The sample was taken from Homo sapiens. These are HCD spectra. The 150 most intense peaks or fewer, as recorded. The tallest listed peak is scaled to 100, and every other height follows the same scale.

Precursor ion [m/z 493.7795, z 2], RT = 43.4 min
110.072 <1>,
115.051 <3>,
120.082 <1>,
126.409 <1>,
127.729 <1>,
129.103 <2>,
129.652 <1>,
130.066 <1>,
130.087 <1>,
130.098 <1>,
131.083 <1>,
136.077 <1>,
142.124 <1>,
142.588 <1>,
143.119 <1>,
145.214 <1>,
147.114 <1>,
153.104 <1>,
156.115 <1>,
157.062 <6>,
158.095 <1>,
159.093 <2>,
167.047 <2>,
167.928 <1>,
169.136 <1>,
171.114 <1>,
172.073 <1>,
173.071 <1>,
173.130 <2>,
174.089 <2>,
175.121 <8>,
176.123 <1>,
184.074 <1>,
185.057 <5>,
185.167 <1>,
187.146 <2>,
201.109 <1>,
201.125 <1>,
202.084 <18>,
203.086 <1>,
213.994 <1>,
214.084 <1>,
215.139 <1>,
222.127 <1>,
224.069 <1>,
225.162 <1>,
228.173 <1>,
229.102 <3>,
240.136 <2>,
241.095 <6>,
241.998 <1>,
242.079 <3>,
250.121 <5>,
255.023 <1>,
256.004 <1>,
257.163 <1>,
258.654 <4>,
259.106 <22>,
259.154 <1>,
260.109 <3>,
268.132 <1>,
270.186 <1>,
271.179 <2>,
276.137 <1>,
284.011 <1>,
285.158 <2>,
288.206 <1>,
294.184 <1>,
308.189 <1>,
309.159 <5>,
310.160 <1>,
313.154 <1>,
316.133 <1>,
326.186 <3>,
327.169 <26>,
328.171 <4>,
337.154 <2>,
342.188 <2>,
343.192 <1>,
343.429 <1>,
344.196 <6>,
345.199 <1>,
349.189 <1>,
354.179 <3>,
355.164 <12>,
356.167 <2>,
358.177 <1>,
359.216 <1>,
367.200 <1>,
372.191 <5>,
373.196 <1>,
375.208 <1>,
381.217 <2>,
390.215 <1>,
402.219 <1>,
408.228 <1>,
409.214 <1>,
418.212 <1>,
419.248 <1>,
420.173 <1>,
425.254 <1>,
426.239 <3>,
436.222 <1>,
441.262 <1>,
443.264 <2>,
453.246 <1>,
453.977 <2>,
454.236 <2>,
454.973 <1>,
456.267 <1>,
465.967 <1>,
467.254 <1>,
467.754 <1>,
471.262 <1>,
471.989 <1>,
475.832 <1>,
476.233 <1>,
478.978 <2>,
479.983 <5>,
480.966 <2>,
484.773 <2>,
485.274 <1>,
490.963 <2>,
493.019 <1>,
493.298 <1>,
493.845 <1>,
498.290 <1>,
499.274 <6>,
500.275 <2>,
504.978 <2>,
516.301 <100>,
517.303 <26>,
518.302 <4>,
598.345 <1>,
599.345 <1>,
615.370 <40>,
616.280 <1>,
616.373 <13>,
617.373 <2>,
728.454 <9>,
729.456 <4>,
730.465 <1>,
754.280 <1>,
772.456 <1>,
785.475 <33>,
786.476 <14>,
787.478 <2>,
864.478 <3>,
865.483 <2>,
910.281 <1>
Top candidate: SNGLVPMLR
ID confidence: 0.99
Modified residues: none
Chemical formula: C42H75N13O12S
Theoretical neutral mass: 985.5379 Da
Error: +6.6 ppm
From protein: Ribonucleoside-diphosphate reductase large subunit (RRM1, P23921)
Position in protein: 269-277
Precursor neutral mass: 985.544 Da
Order not fixed by the main ion series: S1-N2
Annotation: 143.119 [internal GL-CO]; 158.095 [y1-NH3]; 171.114 [internal GL]; 172.073 [internal NG]; 174.089 [a2]; 175.121 [y1]; 176.123 [y1 iso1]; 184.074 [b2-H2O]; 185.057 [b2-NH3]; 201.109 [internal PM-CO]; 202.084 [b2]; 203.086 [b2 iso1]; 229.102 [internal PM]; 241.095 [b3-H2O]; 242.079 [b3-NH3]; 258.654 [y4++]; 259.106 [b3]; 259.154 [y4++ iso1]; 260.109 [b3 iso1]; 270.186 [internal GLV]; 271.179 [y2-NH3]; 285.158 [internal NGL]; 288.206 [y2]; 308.189 [y5++]; 328.171 [internal VPM]; 342.188 [internal PML]; 343.192 [internal PML iso1]; 344.196 [a4]; 345.199 [a4 iso1]; 354.179 [b4-H2O]; 355.164 [b4-NH3]; 356.167 [b4-NH3 iso1]; 372.191 [b4]; 373.196 [b4 iso1]; 402.219 [y3-NH3]; 419.248 [y3]; 443.264 [a5]; 453.246 [b5-H2O]; 454.236 [b5-NH3]; 471.262 [b5]; 484.773 [precursor-H2O++]; 485.274 [precursor-H2O++ iso1]; 498.290 [y4-H2O]; 499.274 [y4-NH3]; 500.275 [y4-NH3 iso1]; 516.301 [y4]; 517.303 [y4 iso1]; 518.302 [y4 iso2]; 598.345 [y5-NH3]; 599.345 [y5-NH3 iso1]; 615.370 [y5]; 616.373 [y5 iso1]; 617.373 [y5 iso2]; 728.454 [y6]; 729.456 [y6 iso1]; 730.465 [y6 iso2]; 785.475 [y7]; 786.476 [y7 iso1]; 787.478 [y7 iso2]